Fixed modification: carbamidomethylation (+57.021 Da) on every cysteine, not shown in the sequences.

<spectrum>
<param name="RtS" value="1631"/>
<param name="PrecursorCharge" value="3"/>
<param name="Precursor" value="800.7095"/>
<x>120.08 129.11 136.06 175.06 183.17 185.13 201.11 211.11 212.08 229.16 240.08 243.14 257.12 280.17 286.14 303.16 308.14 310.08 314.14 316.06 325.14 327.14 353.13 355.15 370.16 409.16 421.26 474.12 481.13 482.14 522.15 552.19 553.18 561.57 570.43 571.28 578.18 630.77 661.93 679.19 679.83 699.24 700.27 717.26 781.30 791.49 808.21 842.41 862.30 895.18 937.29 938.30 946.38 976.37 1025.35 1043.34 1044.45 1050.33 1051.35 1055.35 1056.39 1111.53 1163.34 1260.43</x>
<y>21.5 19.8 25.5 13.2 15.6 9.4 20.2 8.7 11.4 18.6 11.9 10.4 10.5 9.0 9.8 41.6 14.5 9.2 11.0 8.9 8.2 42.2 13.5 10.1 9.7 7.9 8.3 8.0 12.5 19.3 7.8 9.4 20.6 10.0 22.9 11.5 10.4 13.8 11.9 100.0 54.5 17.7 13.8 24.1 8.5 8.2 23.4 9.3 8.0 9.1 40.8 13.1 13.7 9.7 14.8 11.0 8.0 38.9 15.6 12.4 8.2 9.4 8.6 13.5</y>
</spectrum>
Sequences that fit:
* QQIEAFPNDPPILEETCDQR, 0.99
Theoretical neutral mass: 2399.1063 Da
Backbone bonds with an ion: 13 of 19
From protein: GH08712p (Snr1, Q24090)
Location: 227-246
Species: Drosophila melanogaster
Precursor neutral mass: 2399.107 Da
Stretches of unproven order: E4-F6, P7-D9, C17-D18
Fragment annotation:
* 120.08 = immonium F
* 175.06 = y1
* 257.12 = b2
* 303.16 = y2
* 353.13 = b3-NH3
* 370.16 = b3
* 481.13 = b4-H2O
* 482.14 = b4-NH3
* 522.15 = b9 2+
* 552.19 = b5-H2O
* 553.18 = b5-NH3
* 578.18 = y4
* 630.77 = y10 2+
* 679.19 = y5
* 699.24 = b6-H2O
* 717.26 = b6
* 808.21 = y6
* 842.41 = y14 2+
* 937.29 = y7
* 938.30 = y7 isotope
* 1025.35 = b9-H2O
* 1043.34 = b9
* 1044.45 = b9 isotope
* 1050.33 = y8
* 1051.35 = y8 isotope
* 1163.34 = y9
* 1260.43 = y10

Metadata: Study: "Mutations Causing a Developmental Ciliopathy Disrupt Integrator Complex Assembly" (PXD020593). The study covers Drosophila melanogaster and Homo sapiens. Conditions of this sample: strain: S2. Digestion was done with trypsin. These spectra were measured on Orbitrap Fusion. MS2 resolution: low (0.5 m/z tolerance).